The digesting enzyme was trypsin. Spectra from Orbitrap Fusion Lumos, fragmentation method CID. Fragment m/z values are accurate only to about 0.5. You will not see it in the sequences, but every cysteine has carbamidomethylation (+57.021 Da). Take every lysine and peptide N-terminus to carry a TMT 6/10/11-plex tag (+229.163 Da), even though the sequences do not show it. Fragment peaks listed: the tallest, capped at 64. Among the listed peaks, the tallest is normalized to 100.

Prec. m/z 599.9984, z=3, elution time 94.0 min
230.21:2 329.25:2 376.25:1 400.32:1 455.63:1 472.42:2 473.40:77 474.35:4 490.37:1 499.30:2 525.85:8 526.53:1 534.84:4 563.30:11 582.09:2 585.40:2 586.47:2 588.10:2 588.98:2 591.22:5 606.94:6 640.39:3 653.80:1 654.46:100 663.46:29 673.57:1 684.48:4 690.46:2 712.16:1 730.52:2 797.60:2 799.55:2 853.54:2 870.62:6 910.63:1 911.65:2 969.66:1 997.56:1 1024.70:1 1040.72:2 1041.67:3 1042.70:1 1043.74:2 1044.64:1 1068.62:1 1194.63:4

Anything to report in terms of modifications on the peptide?
The answer is no.

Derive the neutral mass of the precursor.
Evaluating 3 × (m/z − 1.00728) gives 1796.973 Da.

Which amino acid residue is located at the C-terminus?
K = lysine.

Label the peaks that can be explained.
473.40: y2 +PK
730.52: y5 +GSL
690.46: b4
853.54: b5 +Y
997.56: b7 +GS
1068.62: b8 +A
534.84: b8^2
563.30: b9^2 +G
606.94: b10^2 +S
870.62: y7-H2O
525.85: b8-H2O^2
1194.63: b10-H2O
654.46: b11-H2O^2
474.35: y2 M+1

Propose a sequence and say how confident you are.
PEYAYGSAGSLPK, probability 99%